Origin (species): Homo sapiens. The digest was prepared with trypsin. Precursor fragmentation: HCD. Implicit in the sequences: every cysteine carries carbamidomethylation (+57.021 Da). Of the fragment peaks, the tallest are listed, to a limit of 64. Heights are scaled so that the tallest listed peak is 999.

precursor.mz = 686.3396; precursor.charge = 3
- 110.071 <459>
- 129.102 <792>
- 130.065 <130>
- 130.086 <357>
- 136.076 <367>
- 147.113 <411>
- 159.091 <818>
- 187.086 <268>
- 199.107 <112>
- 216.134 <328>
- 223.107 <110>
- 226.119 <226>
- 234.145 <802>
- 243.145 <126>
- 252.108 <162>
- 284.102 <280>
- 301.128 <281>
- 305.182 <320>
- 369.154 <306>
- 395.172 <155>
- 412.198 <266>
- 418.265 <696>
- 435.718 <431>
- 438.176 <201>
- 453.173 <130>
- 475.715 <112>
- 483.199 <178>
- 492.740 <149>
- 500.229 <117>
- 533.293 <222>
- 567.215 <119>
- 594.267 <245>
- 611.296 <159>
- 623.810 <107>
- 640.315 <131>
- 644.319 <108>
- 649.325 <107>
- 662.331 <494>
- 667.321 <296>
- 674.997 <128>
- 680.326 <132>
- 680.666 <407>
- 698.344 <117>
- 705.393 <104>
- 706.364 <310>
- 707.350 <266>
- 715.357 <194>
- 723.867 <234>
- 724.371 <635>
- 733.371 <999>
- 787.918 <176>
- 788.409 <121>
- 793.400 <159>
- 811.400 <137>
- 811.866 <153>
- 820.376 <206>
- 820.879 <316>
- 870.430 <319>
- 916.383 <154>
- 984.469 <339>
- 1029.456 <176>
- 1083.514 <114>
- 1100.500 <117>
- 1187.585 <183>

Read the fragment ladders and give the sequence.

A precursor at m/z 686.3396 with charge 3+ means a neutral mass of 2055.997 Da.

Starting from water plus a proton (19.018), the y series reads from the C-terminus:
y1 147.113: +128.095 = K
y2 234.145: +87.032 = S
y3 305.182: +71.037 = A
y4 418.265: +113.083 = L/I
y5 533.293: +115.028 = D
y6 662.331: +129.038 = E
y7 733.371: +71.040 = A
y8 870.430: +137.059 = H
y9 984.469: +114.039 = N
Subtract the last y ion from the whole peptide (MH+): 1072.54 = an open gap

The b-ion series, read from the N-terminus, with a start of 1.007 (one proton):
b? 369.154: +368.147 = an open gap
b? 483.199: +114.045 = N
b? 611.296: +128.097 = K
b? 724.371: +113.075 = L/I
b? 811.400: +87.029 = S
b? 1187.585: +376.185 = an open gap

Across the two ladders, b 811.400 to the complement of y 984.469: 262.14 = a gap, perhaps V + Y

Sequence with mass gaps: <gap 368.147>NKLS<gap 262.14>NHAEDLASK. L stands for leucine or isoleucine, which have the same mass.

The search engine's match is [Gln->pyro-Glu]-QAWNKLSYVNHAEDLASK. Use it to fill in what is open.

The gap of 368.147 is [Gln->pyro-Glu]-QAW, calculated 368.148.
The gap of 262.14 is YV, calculated 262.132.
The whole peptide comes to 2056.001 Da, against 2055.997 measured.

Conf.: secure
Ions assigned: [(147.113, "y1"), (234.145, "y2"), (305.182, "y3"), (418.265, "y4"), (533.293, "y5"), (662.331, "y6"), (733.371, "y7"), (870.430, "y8"), (435.718, "y8²⁺"), (984.469, "y9"), (492.740, "y9²⁺"), (623.810, "y11²⁺"), (667.321, "y12²⁺"), (723.867, "y13²⁺"), (787.918, "y14²⁺"), (649.325, "y17³⁺"), (369.154, "b3"), (483.199, "b4"), (611.296, "b5"), (724.371, "b6"), (811.400, "b7"), (1187.585, "b10"), (698.344, "b12²⁺"), (820.376, "b14²⁺"), (129.102, "y1-H2O"), (130.086, "y1-NH3"), (216.134, "y2-H2O"), (644.319, "y6-H2O"), (715.357, "y7-H2O"), (594.267, "b5-NH3"), (706.364, "b6-H2O"), (707.350, "b6-NH3"), (793.400, "b7-H2O"), (811.866, "b14-NH3²⁺"), (680.666, "prec-NH3³⁺"), (243.145, "internal-NK"), (252.108, "internal-NH"), (301.128, "internal-WN"), (453.173, "internal-HAED"), (110.071, "immonium H"), (136.076, "immonium Y"), (159.091, "immonium W"), (820.879, "b14²⁺+i")]